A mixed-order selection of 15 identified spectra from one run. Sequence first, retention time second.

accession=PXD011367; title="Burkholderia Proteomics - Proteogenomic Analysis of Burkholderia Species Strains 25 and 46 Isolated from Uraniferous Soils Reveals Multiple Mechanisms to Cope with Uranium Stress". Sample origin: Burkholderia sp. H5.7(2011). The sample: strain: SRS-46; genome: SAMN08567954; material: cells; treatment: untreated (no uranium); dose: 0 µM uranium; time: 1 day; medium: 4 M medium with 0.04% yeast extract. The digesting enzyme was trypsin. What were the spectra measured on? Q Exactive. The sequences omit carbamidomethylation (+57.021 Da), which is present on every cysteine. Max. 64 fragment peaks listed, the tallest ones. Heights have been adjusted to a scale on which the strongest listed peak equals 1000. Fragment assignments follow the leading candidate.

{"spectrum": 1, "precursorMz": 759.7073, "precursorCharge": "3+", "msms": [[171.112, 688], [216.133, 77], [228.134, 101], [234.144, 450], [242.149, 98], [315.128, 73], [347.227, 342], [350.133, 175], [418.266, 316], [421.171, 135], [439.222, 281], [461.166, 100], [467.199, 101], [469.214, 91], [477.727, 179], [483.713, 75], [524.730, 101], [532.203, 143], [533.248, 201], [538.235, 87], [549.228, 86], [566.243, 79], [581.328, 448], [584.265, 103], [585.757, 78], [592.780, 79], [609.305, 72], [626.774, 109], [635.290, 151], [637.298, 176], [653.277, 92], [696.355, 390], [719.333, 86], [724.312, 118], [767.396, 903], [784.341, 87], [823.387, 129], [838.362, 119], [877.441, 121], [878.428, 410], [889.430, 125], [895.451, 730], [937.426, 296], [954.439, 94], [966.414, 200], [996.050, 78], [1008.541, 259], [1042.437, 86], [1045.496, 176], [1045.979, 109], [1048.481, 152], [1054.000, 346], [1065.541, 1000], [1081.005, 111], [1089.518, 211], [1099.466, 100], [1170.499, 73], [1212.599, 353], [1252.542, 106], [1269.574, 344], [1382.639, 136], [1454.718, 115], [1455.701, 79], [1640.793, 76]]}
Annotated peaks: 1065.541 y(10); 767.396 y(7); 895.451 y(8); 171.112 internal GL; 234.144 y(2); 581.328 y(5); 878.428 y(8)-NH3; 696.355 y(6); 347.227 y(3); 418.266 y(4); 439.222 y(8)-H2O++; 1008.541 y(9); 350.133 internal ADY; 1382.639 b(13); 421.171 internal ADYA; 889.430 y(15)++; 877.441 y(8)-H2O; 1454.718 y(13); 242.149 internal LQ; 566.243 internal HWNQ; 216.133 y(2)-H2O; 1640.793 y(14); 315.128 internal QAD
Likeliest peptide: QAGDGAHWNQFGLQADYALSK 90%
RT (min): 45.0

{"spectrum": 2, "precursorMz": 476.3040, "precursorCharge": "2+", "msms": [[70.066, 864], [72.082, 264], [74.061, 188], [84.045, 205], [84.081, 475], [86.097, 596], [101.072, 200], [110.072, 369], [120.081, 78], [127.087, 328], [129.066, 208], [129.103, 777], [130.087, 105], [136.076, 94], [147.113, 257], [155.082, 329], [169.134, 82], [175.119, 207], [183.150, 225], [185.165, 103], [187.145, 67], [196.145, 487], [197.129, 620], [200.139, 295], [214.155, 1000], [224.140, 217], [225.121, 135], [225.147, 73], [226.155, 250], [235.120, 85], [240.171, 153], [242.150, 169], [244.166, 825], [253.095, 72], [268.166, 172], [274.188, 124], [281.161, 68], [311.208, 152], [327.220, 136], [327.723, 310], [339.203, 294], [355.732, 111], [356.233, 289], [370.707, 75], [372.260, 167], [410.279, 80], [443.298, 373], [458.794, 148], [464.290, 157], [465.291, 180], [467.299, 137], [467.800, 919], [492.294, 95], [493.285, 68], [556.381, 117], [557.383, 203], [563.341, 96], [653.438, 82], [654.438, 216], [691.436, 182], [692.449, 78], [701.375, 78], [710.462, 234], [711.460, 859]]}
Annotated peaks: 214.155 a(2); 70.066 P immonium; 244.166 y(2); 129.103 y(1)-H2O; 86.097 L/I immonium; 84.081 K-NH3 immonium; 443.298 y(4); 339.203 internal GPIA; 147.113 y(1); 226.155 y(2)-H2O; 710.462 y(7); 224.140 b(2)-H2O; 84.045 Q-NH3 immonium; 101.072 a(1); 268.166 internal IGP; 242.150 b(2); 372.260 y(3); 467.299 precursor-H2O++; 327.220 y(6)++; 225.121 b(2)-NH3; 556.381 y(5); 355.732 y(7)++; 130.087 y(1)-NH3; 653.438 y(6); 410.279 internal PIAK; 281.161 b(3)-H2O
Likeliest peptide: QIGPIAKPK 99%
RT (min): 21.3

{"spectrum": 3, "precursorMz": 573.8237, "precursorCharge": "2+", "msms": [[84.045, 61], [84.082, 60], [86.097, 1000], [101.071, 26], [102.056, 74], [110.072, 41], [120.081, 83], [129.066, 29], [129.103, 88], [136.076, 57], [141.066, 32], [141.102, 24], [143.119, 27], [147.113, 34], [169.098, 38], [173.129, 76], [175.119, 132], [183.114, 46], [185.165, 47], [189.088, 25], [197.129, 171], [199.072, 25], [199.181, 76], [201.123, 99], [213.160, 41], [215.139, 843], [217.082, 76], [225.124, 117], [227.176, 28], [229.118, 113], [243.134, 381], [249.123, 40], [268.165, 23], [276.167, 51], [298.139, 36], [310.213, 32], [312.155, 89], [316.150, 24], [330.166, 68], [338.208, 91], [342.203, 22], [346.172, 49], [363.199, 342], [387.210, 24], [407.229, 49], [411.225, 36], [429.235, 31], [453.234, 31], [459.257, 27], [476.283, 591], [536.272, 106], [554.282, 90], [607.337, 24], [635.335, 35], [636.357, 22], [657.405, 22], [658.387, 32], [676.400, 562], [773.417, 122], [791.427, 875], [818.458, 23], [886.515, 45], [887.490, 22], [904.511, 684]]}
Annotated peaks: 86.097 L/I immonium; 791.427 y(7); 215.139 a(2); 904.511 y(8); 476.283 y(4); 676.400 y(6); 243.134 b(2); 363.199 y(3); 175.119 y(1); 773.417 y(7)-H2O; 225.124 b(2)-H2O; 229.118 internal LD; 201.123 internal TV; 338.208 b(3)-H2O; 554.282 b(5)-H2O; 312.155 internal LDT-H2O; 199.181 internal LL-CO; 217.082 internal DT; 173.129 internal TV-CO; 102.056 a(1); 330.166 internal LDT; 84.045 E-H2O immonium; 276.167 y(2); 346.172 y(3)-NH3; 185.165 internal VI-CO; 183.114 internal TV-H2O; 213.160 internal VI; 298.139 internal DTV-H2O; 658.387 y(6)-H2O; 429.235 internal LDTV; 453.234 b(4)-H2O; 227.176 internal LL; 459.257 y(4)-NH3; 199.072 internal DT-H2O; 189.088 internal ST; 316.150 internal DTV; 387.210 y(7)-H2O++; 887.490 y(8)-NH3; 342.203 internal LLD
Likeliest peptide: ELLDTVISTR 99%
RT (min): 39.6

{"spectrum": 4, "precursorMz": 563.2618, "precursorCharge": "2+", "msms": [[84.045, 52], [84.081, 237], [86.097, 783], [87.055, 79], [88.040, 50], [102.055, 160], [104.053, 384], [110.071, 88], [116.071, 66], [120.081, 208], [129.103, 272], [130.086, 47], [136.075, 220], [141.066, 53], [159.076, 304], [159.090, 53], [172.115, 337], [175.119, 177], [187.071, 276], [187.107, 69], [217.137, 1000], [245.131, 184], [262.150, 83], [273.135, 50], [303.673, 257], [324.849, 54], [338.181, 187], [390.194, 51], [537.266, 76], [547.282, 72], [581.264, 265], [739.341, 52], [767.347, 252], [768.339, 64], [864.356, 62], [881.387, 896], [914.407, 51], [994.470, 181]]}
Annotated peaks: 217.137 a(2); 881.387 y(6); 86.097 L/I immonium; 104.053 M immonium; 581.264 y(4); 767.347 y(5); 136.075 Y immonium; 338.181 y(2); 245.131 b(2); 994.470 y(7); 175.119 y(1); 102.055 E immonium; 87.055 N immonium; 864.356 y(6)-NH3; 159.090 W immonium; 84.045 E-H2O immonium
Likeliest peptide: MLNWNEYR 99%
RT (min): 37.4

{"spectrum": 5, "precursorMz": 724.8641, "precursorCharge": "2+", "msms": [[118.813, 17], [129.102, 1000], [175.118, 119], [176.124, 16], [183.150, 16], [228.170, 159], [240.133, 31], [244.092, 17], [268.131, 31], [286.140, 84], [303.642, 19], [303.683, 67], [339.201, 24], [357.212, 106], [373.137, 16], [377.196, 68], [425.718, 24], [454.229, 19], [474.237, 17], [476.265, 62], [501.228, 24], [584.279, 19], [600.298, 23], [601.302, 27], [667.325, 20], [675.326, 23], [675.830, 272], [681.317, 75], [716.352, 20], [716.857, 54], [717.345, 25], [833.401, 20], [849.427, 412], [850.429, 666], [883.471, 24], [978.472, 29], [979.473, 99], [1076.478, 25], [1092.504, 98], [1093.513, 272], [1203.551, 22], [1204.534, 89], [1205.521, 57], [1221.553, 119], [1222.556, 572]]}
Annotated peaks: 849.427 y(7); 228.170 b(2); 1221.553 y(10); 175.118 y(1); 357.212 b(3); 1092.504 y(9); 1204.534 y(10)-NH3; 377.196 y(3); 476.265 y(4); 978.472 y(8); 339.201 b(3)-H2O; 501.228 internal KENE; 600.298 b(5); 675.326 y(11)++; 1203.551 y(10)-H2O; 716.352 precursor-NH3++; 454.229 b(4)-NH3; 373.137 internal ENE; 176.124 y(1) iso1
Likeliest peptide: VKENEPFEVAMR 99%
RT (min): 33.0

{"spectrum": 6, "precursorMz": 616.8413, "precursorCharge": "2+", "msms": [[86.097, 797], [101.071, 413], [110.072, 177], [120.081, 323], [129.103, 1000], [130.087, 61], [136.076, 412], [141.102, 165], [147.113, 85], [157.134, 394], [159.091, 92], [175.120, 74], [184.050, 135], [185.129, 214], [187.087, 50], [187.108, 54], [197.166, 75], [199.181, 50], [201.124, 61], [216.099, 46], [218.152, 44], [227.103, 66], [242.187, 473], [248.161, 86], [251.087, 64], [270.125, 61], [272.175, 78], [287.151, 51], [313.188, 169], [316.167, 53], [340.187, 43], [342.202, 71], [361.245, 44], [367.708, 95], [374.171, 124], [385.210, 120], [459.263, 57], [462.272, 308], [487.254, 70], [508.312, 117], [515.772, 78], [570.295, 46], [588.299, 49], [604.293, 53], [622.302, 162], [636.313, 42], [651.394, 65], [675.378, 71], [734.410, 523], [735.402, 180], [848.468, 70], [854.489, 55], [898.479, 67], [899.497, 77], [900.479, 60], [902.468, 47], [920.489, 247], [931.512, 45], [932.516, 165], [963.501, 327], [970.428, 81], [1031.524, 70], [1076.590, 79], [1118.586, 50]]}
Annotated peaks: 129.103 y(1)-H2O; 86.097 L/I immonium; 734.410 y(6); 101.071 Q immonium; 157.134 a(2); 120.081 F immonium; 920.489 y(7); 185.129 b(2); 313.188 b(3); 374.171 internal PEF; 508.312 y(4); 367.708 y(6)++; 159.091 W immonium; 248.161 y(2); 147.113 y(1); 515.772 y(8)-H2O++; 1031.524 y(8)-NH3; 487.254 internal PEFL; 130.087 y(1)-NH3; 361.245 y(3)
Likeliest peptide: ALQWPEFLTK 99%
RT (min): 47.7

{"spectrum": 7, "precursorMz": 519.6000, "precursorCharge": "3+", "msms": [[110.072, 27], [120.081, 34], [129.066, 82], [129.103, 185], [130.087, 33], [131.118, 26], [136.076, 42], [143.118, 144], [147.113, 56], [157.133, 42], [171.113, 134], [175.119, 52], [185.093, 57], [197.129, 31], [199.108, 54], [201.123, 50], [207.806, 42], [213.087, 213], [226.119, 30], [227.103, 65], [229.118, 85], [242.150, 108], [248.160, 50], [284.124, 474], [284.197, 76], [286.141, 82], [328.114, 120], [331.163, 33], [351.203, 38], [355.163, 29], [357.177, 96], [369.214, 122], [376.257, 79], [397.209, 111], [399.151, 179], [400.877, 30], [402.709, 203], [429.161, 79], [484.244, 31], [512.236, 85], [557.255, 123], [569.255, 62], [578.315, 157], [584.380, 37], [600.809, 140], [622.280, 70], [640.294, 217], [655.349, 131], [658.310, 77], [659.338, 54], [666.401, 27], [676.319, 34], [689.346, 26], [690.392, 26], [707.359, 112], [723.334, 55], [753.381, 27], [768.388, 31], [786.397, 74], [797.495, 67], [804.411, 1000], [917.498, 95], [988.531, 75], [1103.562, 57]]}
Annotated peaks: 804.411 y(7); 284.124 internal PDA; 640.294 b(7); 213.087 internal DP; 402.709 y(7)++; 129.103 y(1)-H2O; 399.151 internal DPDA; 578.315 y(5); 143.118 internal GL-CO; 600.809 y(11)++; 171.113 internal GL; 557.255 internal PESDK; 328.114 internal DPD; 707.359 y(6); 397.209 internal PDAL; 242.150 b(3); 357.177 b(4); 917.498 y(8); 229.118 internal LD; 129.066 b(2); 286.141 internal GLD; 376.257 y(3); 429.161 internal PESD; 658.310 internal PESDKT; 988.531 y(9); 786.397 y(7)-H2O; 622.280 b(7)-H2O; 227.103 internal PE; 569.255 b(6); 185.093 internal DP-CO; 1103.562 y(10); 147.113 y(1); 199.108 internal PE-CO; 248.160 y(2); 201.123 internal LD-CO; 331.163 internal SDK; 130.087 y(1)-NH3; 753.381 b(8); 689.346 y(6)-H2O
Likeliest peptide: AGLDPDALPESDKTK 99%
RT (min): 29.0

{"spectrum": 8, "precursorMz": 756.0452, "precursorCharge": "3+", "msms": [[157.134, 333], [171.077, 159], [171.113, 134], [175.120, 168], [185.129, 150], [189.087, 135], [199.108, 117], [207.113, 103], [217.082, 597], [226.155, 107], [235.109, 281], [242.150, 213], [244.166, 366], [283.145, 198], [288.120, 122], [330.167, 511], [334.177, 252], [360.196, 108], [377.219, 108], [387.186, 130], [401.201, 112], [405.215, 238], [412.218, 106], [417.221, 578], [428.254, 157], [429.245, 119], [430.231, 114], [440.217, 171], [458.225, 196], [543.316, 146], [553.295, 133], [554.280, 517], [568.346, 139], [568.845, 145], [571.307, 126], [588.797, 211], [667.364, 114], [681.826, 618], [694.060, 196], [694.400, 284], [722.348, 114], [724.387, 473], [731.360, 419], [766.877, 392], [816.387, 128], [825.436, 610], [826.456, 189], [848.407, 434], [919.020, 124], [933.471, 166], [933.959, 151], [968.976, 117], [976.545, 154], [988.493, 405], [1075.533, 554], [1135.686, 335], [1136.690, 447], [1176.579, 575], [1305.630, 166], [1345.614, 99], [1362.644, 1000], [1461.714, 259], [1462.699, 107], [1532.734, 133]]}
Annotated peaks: 1362.644 y(13); 681.826 y(13)++; 825.436 y(8); 217.082 b(2); 417.221 y(4); 1176.579 y(11); 1075.533 y(10); 554.280 y(5); 330.167 b(3); 724.387 y(7); 848.407 y(16)++; 731.360 y(14)++; 988.493 y(9); 766.877 y(15)++; 157.134 internal LA-CO; 235.109 internal YA; 1461.714 y(14); 334.177 internal GLY; 405.215 internal AGLY; 242.150 internal LAG; 588.797 y(11)++; 458.225 b(5); 440.217 b(5)-H2O; 175.120 y(1); 1305.630 y(12); 933.471 y(18)++; 185.129 internal LA; 543.316 a(6); 189.087 a(2); 171.113 internal GL; 1532.734 y(15); 553.295 b(6)-H2O; 387.186 internal VGET; 571.307 b(6); 288.120 internal GET; 968.976 y(19)++; 667.364 y(6); 430.231 a(5); 722.348 y(14)-H2O++; 401.201 b(4); 360.196 y(3); 207.113 internal YA-CO; 1345.614 y(13)-NH3
Likeliest peptide: TDLAGLYAVGETSYTGLHGANR 99%
RT (min): 42.7

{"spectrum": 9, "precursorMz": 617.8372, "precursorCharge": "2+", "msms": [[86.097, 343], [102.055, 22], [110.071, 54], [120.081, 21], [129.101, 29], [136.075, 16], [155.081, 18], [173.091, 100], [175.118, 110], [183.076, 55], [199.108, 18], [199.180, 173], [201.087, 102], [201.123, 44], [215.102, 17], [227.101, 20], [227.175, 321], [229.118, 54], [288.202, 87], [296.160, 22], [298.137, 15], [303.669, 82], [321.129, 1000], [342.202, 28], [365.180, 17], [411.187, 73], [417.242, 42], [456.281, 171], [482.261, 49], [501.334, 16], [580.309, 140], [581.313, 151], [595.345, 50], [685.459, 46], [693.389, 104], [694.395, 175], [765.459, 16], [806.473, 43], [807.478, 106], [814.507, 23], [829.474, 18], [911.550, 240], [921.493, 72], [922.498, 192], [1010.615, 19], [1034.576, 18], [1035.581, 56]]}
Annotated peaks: 86.097 L/I immonium; 580.309 y(4); 175.118 y(1); 693.389 y(5); 201.087 b(2); 173.091 a(2); 288.202 y(2); 411.187 b(4)-H2O; 921.493 y(7); 183.076 b(2)-H2O; 806.473 y(6); 417.242 y(3); 342.202 internal LDL; 296.160 b(3)-H2O; 102.055 a(1); 1034.576 y(8); 136.075 Y immonium
Likeliest peptide: EALDLLYELR 99%
RT (min): 50.8

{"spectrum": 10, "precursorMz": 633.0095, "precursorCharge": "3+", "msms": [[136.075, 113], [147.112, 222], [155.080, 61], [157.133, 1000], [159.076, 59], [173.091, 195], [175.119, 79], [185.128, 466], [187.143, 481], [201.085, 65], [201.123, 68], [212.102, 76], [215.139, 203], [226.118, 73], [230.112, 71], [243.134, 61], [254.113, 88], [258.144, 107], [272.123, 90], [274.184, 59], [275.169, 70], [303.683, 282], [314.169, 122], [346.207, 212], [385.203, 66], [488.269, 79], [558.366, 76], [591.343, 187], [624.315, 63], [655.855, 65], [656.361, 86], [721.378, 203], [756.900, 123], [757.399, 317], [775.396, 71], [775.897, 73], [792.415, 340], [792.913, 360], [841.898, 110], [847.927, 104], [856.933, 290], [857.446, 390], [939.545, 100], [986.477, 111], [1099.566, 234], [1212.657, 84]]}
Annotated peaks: 157.133 a(2); 185.128 b(2); 792.913 y(15)++ iso1; 792.415 y(15)++; 856.933 y(16)++; 147.112 y(1); 346.207 y(3); 215.139 internal LE-CO; 721.378 y(13)++; 173.091 internal EA-CO; 591.343 y(11)++; 756.900 y(14)++; 314.169 b(3); 258.144 y(2)-NH3; 847.927 y(16)-H2O++; 939.545 y(8); 272.123 internal EAA; 254.113 internal EAA-H2O; 656.361 y(12)++ iso1; 558.366 y(5); 275.169 y(2); 385.203 b(4); 655.855 y(12)++; 201.085 internal EA; 243.134 internal LE
Likeliest peptide: ALEAAMEGGKHIMLVAQK 99%
RT (min): 41.3

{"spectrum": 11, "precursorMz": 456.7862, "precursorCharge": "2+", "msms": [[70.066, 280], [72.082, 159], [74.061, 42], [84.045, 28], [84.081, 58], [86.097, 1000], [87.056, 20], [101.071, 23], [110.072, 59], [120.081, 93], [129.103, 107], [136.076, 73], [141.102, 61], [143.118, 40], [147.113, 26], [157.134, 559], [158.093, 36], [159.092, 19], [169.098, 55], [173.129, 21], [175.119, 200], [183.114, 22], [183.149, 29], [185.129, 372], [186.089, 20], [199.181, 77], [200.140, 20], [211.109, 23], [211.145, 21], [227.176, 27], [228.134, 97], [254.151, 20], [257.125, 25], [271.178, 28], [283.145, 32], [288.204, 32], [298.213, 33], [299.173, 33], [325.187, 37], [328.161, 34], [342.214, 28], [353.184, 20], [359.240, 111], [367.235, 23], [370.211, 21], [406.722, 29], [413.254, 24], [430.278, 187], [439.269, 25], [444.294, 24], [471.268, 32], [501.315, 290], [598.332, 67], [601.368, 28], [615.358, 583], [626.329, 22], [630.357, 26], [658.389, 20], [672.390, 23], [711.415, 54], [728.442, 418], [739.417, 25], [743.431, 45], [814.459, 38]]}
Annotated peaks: 86.097 L/I immonium; 615.358 y(6); 157.134 a(2); 728.442 y(7); 185.129 b(2); 501.315 y(5); 175.119 y(1); 430.278 y(4); 359.240 y(3); 228.134 internal LN; 199.181 internal LL-CO; 598.332 y(6)-NH3; 711.415 y(7)-NH3; 158.093 y(1)-NH3; 328.161 internal NAAA; 299.173 internal LNA; 298.213 b(3); 288.204 y(2); 342.214 y(3)-NH3; 271.178 y(2)-NH3; 227.176 internal LL; 257.125 internal NAA; 413.254 y(4)-NH3; 370.211 internal LNAA; 200.140 internal LN-CO; 186.089 internal NA; 87.056 N immonium
Likeliest peptide: ALLNAAALR 99%
RT (min): 33.6

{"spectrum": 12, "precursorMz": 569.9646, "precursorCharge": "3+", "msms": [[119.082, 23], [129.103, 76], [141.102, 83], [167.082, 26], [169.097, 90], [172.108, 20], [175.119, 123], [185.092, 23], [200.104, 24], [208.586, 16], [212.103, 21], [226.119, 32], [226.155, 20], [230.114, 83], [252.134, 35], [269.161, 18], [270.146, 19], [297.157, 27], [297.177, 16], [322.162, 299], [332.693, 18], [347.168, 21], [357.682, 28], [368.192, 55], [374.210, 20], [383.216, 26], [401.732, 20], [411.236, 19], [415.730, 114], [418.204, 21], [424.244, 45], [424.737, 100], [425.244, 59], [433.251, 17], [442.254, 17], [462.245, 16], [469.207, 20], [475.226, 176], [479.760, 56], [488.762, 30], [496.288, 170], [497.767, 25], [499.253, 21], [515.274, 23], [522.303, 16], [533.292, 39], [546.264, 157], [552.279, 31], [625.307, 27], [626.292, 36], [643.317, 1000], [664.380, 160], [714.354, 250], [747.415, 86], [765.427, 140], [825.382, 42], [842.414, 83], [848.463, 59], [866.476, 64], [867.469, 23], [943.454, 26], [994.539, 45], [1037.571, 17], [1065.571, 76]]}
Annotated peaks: 643.317 y(7); 322.162 y(7)++; 714.354 y(8); 475.226 y(5); 496.288 b(6); 664.380 b(8); 546.264 y(6); 765.427 b(9); 175.119 y(1); 424.737 b(10)-H2O++; 169.097 b(4)-NH3++; 747.415 b(9)-H2O; 230.114 internal TQ; 842.414 y(9); 1065.571 b(12); 866.476 b(10); 848.463 b(10)-H2O; 368.192 internal QAPA; 994.539 b(11); 825.382 y(9)-NH3; 533.292 b(12)++; 626.292 y(7)-NH3; 252.134 internal PAT-H2O; 226.119 internal PAG; 488.762 b(11)-H2O++; 357.682 y(8)++; 625.307 y(7)-H2O; 297.157 internal QAP; 383.216 b(9)++; 943.454 y(10); 497.767 b(11)++; 200.104 internal QA; 347.168 y(3); 212.103 internal TQ-H2O; 499.253 internal PATTQ; 418.204 y(4); 374.210 b(9)-H2O++; 469.207 internal PAGAGD; 172.108 internal QA-CO; 226.155 b(2); 270.146 internal PAT; 332.693 b(8)++; 1037.571 a(12); 297.177 b(7)++
Likeliest peptide: KPAGAAPATTQAPAGAGDR 99%
RT (min): 20.2

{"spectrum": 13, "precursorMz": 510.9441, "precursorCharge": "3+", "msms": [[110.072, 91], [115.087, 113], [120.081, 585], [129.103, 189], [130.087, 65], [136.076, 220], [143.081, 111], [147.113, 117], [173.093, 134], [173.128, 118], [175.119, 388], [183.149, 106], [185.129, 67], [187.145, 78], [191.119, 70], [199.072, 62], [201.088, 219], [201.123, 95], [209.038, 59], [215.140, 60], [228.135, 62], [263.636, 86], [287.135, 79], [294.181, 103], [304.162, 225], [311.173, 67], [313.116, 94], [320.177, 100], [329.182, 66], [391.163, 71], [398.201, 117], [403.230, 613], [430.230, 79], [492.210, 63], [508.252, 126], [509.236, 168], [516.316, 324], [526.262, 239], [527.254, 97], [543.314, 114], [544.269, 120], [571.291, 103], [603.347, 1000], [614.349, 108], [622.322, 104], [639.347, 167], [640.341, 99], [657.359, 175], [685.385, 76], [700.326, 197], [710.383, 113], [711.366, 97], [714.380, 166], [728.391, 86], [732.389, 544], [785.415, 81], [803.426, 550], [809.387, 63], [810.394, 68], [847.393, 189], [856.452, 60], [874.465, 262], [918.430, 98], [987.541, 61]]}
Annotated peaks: 603.347 y(5); 403.230 y(3); 803.426 y(7); 732.389 y(6); 175.119 y(1); 516.316 y(4); 874.465 y(8); 526.262 b(5)-H2O; 304.162 y(2); 201.088 internal AE; 657.359 b(6); 639.347 b(6)-H2O; 714.380 y(6)-H2O; 173.093 internal AE-CO; 544.269 b(5); 173.128 internal SL-CO; 115.087 internal AA-CO; 710.383 b(7)-H2O; 143.081 internal AA; 711.366 b(7)-NH3; 201.123 internal SL; 313.116 b(3)-NH3; 728.391 b(7); 785.415 y(7)-H2O; 287.135 y(2)-NH3; 187.145 internal LT-CO; 185.129 internal LA; 311.173 internal NLT-H2O; 329.182 internal NLT; 199.072 b(2)-NH3; 228.135 internal NL; 987.541 y(9); 215.140 internal LT; 856.452 y(8)-H2O
Likeliest peptide: QSNLTLAAESLVER 99%
Further peaks fit a co-eluting peptide: TKAEIAAFENYFK/3 at m/z 511.27, with 147.113 y(1); 294.181 y(2); 430.230 b(4); 543.314 b(5); 571.291 y(4); 614.349 b(6); 685.385 b(7); 700.326 y(5); 847.393 y(6); 918.430 y(7)
RT (min): 42.7

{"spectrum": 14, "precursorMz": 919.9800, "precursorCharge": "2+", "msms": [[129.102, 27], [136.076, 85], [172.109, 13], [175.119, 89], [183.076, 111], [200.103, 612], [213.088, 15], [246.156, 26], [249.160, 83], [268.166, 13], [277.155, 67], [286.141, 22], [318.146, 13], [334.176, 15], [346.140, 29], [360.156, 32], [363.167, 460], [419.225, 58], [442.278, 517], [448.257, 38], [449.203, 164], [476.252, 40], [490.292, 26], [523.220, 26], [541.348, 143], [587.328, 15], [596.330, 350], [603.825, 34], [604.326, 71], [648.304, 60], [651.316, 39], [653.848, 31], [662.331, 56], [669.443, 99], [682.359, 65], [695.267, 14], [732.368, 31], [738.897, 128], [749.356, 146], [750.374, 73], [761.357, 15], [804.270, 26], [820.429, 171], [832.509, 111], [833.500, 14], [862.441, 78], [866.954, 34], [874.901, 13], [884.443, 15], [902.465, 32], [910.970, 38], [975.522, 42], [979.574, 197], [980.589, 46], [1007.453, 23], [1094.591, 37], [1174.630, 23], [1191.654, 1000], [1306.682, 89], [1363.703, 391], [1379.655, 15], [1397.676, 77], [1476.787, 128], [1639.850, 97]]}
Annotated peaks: 1191.654 y(10); 200.103 b(2); 442.278 y(4); 363.167 b(3); 1363.703 y(12); 596.330 y(10)++; 979.574 y(8); 820.429 y(14)++; 449.203 internal YLGD; 541.348 y(5); 738.897 y(13)++; 1476.787 y(13); 183.076 b(2)-NH3; 832.509 y(7); 669.443 y(6); 1639.850 y(14); 1306.682 y(11); 175.119 y(1); 136.076 Y immonium; 249.160 internal YL-CO; 1397.676 b(12); 277.155 internal YL; 682.359 y(12)++; 648.304 b(6); 476.252 b(4); 651.316 internal PDFYK; 448.257 a(4); 910.970 precursor-H2O++; 360.156 internal PDF; 653.848 y(11)++; 346.140 b(3)-NH3; 246.156 y(2); 490.292 y(8)++; 523.220 internal PDFY; 1007.453 b(9); 1174.630 y(10)-NH3; 286.141 internal LGD; 334.176 internal YLG; 587.328 y(10)-H2O++; 213.088 internal DP; 1379.655 b(12)-H2O; 268.166 internal PVA; 172.109 a(2)
Likeliest peptide: AQYLGDPDFYKVPVAR 99%
RT (min): 40.0

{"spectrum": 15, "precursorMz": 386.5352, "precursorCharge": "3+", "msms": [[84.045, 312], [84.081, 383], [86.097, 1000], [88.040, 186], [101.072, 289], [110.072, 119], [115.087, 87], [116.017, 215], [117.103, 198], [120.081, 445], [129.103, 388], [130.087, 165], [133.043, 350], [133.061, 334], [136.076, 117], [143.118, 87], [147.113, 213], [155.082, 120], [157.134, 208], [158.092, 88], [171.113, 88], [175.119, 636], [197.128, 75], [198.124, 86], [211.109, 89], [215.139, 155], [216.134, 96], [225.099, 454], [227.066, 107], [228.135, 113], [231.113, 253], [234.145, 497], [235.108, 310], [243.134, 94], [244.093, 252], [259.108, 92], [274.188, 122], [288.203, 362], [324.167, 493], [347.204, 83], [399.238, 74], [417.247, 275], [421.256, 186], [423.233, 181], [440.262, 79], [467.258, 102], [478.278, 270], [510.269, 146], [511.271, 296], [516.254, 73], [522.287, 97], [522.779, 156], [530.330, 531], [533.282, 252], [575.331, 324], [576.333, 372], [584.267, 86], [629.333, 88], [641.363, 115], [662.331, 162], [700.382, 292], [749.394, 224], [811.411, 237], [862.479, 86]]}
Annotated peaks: 175.119 y(1); 324.167 b(3); 225.099 b(2); 120.081 F immonium; 133.043 C(cam) immonium; 575.331 y(5); 478.278 y(4); 421.256 y(3); 423.233 b(4); 274.188 y(2); 110.072 H immonium; 467.258 y(8)++; 158.092 y(1)-NH3
Likeliest peptide: SHVVCPGFVR 99%
RT (min): 26.3